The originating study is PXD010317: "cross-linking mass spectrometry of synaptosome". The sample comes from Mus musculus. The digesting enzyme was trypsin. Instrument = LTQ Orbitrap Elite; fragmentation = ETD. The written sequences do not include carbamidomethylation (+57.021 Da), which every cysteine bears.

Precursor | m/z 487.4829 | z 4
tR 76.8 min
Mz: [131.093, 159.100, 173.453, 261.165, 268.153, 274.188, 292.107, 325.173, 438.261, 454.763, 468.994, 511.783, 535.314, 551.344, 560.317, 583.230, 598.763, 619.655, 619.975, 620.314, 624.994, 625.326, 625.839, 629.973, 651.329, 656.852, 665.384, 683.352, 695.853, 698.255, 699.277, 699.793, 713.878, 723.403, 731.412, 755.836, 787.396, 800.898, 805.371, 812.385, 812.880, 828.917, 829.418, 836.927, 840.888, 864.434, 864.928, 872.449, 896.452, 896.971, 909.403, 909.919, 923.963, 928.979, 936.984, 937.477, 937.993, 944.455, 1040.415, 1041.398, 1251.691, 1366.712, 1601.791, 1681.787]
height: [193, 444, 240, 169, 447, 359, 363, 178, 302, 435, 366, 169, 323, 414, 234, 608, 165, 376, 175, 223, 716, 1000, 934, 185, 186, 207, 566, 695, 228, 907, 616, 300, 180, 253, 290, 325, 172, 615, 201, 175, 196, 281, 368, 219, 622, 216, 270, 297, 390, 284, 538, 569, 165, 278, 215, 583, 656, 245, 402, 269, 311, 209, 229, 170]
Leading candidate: NCYQDDINRSNLLGHK
Match confidence: 99%
Error: -2.0 ppm | Explained intensity: 39% | Bonds covered: 12 of 15 | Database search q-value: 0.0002 | Source protein: Ubiquitin carboxyl-terminal hydrolase 8 (Usp8, Q80U87) | Location: 770-785 | Taxon: Mus musculus | Residues whose order the peaks leave open: N1-C2, Y3-Q4, D6-I7
Peaks accounted for: 131.093 [z1], 268.153 [z2], 325.173 [z3], 438.261 [z4], 551.344 [z5], 665.384 [z6], 454.763 [z8 2+], 511.783 [z9 2+], 625.839 [z11 2+], 683.352 [z12 2+], 828.917 [z14 2+], 292.107 [c2], 583.230 [c4], 698.255 [c5], 1040.415 [c8], 598.763 [c9 2+], 755.836 [c12 2+], 812.385 [c13 2+], 840.888 [c14 2+], 1366.712 [z12+H], 812.880 [c13 2+ iso1], 829.418 [z14 2+ iso1]